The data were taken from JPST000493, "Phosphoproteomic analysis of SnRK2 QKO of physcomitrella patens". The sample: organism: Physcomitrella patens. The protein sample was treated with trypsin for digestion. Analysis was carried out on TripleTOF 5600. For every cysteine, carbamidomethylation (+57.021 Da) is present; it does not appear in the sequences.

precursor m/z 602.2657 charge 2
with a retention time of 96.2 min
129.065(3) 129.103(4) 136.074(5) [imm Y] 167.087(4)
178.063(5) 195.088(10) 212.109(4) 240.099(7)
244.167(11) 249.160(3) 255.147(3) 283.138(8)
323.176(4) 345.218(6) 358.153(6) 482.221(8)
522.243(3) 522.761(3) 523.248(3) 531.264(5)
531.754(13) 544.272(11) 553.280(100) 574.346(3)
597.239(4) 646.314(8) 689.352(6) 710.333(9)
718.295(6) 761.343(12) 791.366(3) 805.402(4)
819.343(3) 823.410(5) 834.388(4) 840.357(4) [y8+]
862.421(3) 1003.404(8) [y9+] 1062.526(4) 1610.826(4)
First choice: SLYGDEGYGSR, probability 30%